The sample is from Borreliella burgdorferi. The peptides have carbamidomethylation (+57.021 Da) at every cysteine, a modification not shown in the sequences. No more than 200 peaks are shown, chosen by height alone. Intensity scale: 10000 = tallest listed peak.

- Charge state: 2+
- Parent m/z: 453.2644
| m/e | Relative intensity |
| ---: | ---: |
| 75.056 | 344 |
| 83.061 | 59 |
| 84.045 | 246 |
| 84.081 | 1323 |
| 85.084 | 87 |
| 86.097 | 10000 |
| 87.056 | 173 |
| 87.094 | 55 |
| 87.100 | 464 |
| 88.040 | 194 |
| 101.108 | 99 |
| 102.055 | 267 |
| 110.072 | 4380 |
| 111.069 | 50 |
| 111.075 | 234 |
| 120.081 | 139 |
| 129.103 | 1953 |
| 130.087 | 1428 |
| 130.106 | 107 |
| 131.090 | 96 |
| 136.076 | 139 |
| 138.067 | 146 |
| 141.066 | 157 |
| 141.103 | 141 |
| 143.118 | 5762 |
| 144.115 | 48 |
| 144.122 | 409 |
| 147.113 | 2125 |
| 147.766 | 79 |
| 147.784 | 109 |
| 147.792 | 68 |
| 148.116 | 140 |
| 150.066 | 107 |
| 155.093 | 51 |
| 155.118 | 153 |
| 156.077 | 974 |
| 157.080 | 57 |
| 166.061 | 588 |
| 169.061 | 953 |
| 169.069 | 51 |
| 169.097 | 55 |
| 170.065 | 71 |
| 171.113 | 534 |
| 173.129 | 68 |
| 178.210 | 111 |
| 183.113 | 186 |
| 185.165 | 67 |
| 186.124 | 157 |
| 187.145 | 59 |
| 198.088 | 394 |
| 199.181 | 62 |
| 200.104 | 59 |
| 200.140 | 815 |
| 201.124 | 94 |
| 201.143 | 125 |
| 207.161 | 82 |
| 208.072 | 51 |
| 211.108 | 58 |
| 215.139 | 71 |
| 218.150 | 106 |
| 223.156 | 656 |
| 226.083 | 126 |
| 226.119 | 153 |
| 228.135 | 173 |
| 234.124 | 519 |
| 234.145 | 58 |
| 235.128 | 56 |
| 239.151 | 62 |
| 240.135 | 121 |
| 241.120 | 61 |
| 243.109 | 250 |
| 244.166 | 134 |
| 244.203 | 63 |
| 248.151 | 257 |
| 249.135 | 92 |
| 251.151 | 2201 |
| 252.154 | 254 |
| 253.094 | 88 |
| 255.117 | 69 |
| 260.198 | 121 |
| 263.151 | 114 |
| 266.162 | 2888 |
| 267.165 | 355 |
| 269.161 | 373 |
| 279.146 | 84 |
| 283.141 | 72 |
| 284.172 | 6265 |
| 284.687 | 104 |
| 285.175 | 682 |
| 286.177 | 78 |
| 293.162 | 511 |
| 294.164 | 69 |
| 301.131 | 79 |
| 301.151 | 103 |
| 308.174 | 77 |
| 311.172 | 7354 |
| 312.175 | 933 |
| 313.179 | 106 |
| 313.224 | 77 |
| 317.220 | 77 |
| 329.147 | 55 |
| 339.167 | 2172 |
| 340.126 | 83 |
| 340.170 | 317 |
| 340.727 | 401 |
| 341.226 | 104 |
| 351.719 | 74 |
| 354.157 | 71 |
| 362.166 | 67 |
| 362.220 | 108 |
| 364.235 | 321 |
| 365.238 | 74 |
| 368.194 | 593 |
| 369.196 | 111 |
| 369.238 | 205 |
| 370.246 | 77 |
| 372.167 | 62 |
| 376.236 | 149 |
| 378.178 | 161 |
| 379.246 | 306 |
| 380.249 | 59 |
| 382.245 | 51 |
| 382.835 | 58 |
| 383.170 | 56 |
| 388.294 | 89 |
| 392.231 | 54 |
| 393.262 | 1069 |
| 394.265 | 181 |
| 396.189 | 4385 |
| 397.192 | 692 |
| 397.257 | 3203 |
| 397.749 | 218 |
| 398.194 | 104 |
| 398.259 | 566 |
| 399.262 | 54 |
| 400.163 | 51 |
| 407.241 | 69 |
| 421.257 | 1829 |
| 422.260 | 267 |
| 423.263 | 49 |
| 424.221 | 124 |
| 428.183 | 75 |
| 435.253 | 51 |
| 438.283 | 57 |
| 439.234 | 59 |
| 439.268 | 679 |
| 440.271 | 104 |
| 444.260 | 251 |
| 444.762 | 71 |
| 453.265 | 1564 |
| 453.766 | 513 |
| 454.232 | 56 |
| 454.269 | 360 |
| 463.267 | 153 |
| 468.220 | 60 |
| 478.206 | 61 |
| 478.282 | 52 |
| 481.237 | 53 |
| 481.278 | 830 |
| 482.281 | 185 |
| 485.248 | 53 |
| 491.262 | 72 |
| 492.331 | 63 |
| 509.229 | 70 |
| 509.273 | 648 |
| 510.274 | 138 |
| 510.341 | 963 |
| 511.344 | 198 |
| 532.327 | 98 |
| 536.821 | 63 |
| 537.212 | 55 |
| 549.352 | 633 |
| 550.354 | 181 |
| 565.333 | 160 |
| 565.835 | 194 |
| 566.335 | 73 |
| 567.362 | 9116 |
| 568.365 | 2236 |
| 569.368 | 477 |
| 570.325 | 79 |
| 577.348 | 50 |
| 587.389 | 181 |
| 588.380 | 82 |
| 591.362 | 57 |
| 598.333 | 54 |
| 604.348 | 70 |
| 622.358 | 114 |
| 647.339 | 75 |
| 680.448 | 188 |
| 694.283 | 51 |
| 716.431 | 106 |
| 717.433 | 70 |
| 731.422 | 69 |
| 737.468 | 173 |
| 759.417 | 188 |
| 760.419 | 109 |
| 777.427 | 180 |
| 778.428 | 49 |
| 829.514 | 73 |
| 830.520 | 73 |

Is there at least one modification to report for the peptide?
Yes, the peptide has cyclisation to pyroglutamate on the N-terminus.

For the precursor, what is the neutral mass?
Taking the proton mass 1.00728 off the m/z and then multiplying by 2 gives 904.514 Da.

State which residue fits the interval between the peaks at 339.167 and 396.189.
They sit 57.022 apart, and that matches glycine (G) (residue mass 57.021).

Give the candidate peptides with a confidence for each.
- (-18.01)-EGGIGIIHK (confidence 0.99)

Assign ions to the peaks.
84.045 a1, 84.081 imm(K-NH3), 85.084 imm(K-NH3) isotope, 86.097 imm(L/I), 87.100 imm(L/I) isotope, 101.108 imm(K), 102.055 imm(E), 110.072 imm(H), 111.075 imm(H) isotope, 129.103 y1-H2O, 130.087 y1-NH3, 130.106 y1-H2O isotope, 131.090 y1-NH3 isotope, 141.066 a2, 143.118 internal GI-CO, 144.122 internal GI-CO isotope, 147.113 y1, 169.061 b2, 170.065 b2 isotope, 171.113 internal GI, 198.088 a3, 208.072 b3-H2O, 223.156 internal IH-CO, 226.083 b3, 228.135 internal GGI, 251.151 internal IH, 252.154 internal IH isotope, 266.162 y2-H2O, 267.165 y2-H2O isotope, 284.172 y2, 285.175 y2 isotope, 286.177 y2 2nd isotope, 311.172 a4, 312.175 a4 isotope, 313.179 a4 2nd isotope, 339.167 b4, 340.170 b4 isotope, 340.727 y6 2+, 341.226 y6 2+ isotope, 364.235 internal IIH, 365.238 internal IIH isotope, 368.194 a5, 369.196 a5 isotope, 369.238 y7 2+, 378.178 b5-H2O, 379.246 y3-H2O, 380.249 y3-H2O isotope, 396.189 b5, 397.192 b5 isotope, 397.257 y3, 397.749 y8 2+, 398.194 b5 2nd isotope, 398.259 y3 isotope, 399.262 y3 2nd isotope, 421.257 internal GIIH, 422.260 internal GIIH isotope, 423.263 internal GIIH 2nd isotope, 444.260 parent-H2O 2+, 444.762 parent-H2O 2+ isotope, 453.265 parent 2+, 453.766 parent 2+ isotope, 454.269 parent 2+ 2nd isotope, 481.278 a6, 482.281 a6 isotope, 491.262 b6-H2O, 492.331 y4-H2O, 509.273 b6, 510.274 b6 isotope, 510.341 y4, 511.344 y4 isotope, 567.362 y5, 568.365 y5 isotope, 569.368 y5 2nd isotope, 604.348 b7-H2O, 622.358 b7, 680.448 y6, 731.422 a8, 737.468 y7, 759.417 b8, 760.419 b8 isotope

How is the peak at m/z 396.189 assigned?
At m/z 396.189: b5, corresponding to the first 5 residues (EGGIG), charge 1+.